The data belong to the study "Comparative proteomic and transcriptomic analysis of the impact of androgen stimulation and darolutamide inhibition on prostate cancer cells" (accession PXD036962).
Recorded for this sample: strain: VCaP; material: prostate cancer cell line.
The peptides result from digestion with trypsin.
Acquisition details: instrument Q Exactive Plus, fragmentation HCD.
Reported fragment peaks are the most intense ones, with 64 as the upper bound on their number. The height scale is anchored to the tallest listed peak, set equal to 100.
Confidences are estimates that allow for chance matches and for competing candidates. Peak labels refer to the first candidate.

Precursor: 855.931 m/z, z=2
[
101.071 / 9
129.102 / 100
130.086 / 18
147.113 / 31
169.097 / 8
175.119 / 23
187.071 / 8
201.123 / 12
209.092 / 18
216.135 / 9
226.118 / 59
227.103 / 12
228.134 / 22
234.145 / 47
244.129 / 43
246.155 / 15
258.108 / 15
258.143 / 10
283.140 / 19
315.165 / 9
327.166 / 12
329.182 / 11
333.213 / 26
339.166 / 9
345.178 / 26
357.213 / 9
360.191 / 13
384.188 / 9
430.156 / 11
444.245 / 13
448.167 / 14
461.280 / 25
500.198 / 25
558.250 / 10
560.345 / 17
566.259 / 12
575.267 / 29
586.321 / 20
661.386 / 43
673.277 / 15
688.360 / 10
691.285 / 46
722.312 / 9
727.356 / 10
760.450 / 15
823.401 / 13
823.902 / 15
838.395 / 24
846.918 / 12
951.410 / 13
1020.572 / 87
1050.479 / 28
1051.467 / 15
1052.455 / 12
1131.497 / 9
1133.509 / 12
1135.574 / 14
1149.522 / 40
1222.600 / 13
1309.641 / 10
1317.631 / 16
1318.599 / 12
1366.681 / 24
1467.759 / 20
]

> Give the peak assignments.
147.113 -> y1 +K, 234.145 -> y2 +S, 333.213 -> y3 +V, 461.280 -> y4 +Q, 560.345 -> y5 +V, 661.386 -> y6 +T, 760.450 -> y7 +V, 1020.572 -> y9 +PY, 1309.641 -> y12 +SSD, 1366.681 -> y13 +G, 1467.759 -> y14 +T, 244.129 -> b2 +DK, 345.178 -> b3 +T, 691.285 -> b7, 951.410 -> b9 +PY, 1050.479 -> b10 +V, 129.102 -> y1-H2O, 130.086 -> y1-NH3, 444.245 -> y4-NH3, 226.118 -> b2-H2O, 227.103 -> b2-NH3, 327.166 -> b3-H2O, 384.188 -> b4-H2O, 558.250 -> b6-H2O, 673.277 -> b7-H2O, 1133.509 -> b11-H2O, 216.135 -> a2, 846.918 -> precursor-H2O++, 201.123 -> VT internal, 228.134 -> VQ internal, 315.165 -> QVS internal, 329.182 -> TVQ internal, 360.191 -> PYV internal, 101.071 -> Imm-Q

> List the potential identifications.
* DKTGSSDPYVTVQVSK, probability 0.99

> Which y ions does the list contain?
y1, y2, y3, y4, y5, y6, y7, y9, y12, y13 and y14.

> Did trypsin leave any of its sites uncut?
1 missed, following K2.

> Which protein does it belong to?
Protein unc-13 homolog B (UNC13B, O14795), residues 616 to 631.